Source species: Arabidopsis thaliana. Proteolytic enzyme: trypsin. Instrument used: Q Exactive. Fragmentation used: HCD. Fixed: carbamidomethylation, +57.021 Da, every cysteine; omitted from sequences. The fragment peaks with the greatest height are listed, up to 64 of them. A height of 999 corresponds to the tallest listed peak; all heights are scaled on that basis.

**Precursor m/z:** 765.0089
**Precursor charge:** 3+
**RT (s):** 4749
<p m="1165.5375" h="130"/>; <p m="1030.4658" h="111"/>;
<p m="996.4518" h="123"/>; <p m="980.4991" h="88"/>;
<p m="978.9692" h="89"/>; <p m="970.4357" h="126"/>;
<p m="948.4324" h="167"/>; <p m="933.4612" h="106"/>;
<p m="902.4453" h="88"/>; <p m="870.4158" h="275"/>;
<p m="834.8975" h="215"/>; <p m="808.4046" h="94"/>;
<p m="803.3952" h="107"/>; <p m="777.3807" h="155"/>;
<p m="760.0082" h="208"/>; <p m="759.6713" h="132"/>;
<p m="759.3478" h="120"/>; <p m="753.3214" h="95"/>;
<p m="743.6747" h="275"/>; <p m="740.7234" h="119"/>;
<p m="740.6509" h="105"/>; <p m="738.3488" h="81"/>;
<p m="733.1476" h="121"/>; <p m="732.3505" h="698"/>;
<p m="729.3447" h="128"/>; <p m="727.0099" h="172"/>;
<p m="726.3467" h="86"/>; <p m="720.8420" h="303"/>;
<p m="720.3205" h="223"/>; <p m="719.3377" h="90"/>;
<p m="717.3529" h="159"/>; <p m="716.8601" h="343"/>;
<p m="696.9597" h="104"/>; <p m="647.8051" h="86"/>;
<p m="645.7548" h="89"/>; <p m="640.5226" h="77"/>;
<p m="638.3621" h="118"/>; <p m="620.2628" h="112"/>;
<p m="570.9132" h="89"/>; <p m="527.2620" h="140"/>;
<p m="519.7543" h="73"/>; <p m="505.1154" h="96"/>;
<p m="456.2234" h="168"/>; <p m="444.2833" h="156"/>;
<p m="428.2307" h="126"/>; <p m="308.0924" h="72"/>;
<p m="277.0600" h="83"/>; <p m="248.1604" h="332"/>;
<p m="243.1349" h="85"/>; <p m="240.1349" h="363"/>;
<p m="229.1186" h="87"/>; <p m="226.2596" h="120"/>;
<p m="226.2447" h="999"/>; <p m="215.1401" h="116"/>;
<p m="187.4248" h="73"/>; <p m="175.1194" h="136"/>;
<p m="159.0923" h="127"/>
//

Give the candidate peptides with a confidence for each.
  [-17.0265]-QKS[+79.9663]FADIFQADM[+15.9949]GHGHPVTK (99%)

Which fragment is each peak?
b2 (240.13); y2 (248.16); y4 (444.28); b4-H3PO4 (456.22); b5-H3PO4 (527.26); y6 (638.36); y13²⁺ (720.84); precursor-H3PO4³⁺ (732.35); precursor-CH4SO³⁺ (743.67); y14²⁺ (777.38); y15²⁺ (834.90); y16²⁺ (870.42); b8-H3PO4 (902.45); y11 (1165.54)

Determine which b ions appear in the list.
b2.

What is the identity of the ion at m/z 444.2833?
At m/z 444.2833 the ion is y4, which denotes the last 4 residues (PVTK), charge 1+.

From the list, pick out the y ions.
y2, y4, y6, y11, y13, y14, y15 and y16.